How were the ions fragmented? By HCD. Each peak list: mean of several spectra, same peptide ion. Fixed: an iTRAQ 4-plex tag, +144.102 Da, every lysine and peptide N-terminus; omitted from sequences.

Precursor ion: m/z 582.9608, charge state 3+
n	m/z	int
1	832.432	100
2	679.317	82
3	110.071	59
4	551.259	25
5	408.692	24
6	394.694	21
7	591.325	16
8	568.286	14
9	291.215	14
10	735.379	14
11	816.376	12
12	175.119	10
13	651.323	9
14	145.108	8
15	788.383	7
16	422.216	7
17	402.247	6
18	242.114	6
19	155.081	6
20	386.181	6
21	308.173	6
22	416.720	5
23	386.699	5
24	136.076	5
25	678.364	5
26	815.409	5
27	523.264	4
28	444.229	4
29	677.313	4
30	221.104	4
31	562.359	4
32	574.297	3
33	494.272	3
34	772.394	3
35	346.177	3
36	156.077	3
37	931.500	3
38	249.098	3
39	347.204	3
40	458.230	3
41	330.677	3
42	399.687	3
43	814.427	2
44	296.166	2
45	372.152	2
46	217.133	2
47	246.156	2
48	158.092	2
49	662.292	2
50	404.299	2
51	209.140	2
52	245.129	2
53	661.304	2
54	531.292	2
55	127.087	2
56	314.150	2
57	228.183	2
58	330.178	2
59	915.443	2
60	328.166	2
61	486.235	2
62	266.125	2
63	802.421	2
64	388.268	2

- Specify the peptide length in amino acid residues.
  14 residues in total.

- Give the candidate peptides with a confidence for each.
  {"YNEQHVPGSPFTAR": "99%"}

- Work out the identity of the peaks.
  110.071: H immonium
127.087: int(PG-CO)
136.076: Y immonium
145.108: intact tag
155.081: int(PG)
158.092: y1-NH3
175.119: y1
217.133: int(PF-CO)
242.114: int(PGS)
245.129: int(PF)
246.156: y2
266.125: int(QH)
296.166: y5++
308.173: b1
328.166: int(PFT-H2O)
330.178: y3-NH3
330.677: y6-H2O++
346.177: int(PFT)
347.204: y3
372.152: int(NEQ)
399.687: b5-H2O++
408.692: b5++
416.720: y8++
422.216: b2
458.230: b6++
486.235: int(PGSPF)
494.272: y4
523.264: a3
551.259: b3
574.297: y5-NH3
591.325: y5
651.323: a4
661.304: b4-H2O
662.292: b4-NH3
678.364: y6
679.317: b4
735.379: y7
788.383: a5
814.427: y8-H2O
815.409: y8-NH3
816.376: b5
832.432: y8
915.443: b6
931.500: y9

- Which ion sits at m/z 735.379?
  m/z 735.379, ion y7, the last 7 residues (GSPFTAR), charge 1+.

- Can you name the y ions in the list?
  y1, y2, y3, y4, y5, y6, y7, y8 and y9.

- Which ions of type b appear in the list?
  b1, b2, b3, b4, b5 and b6.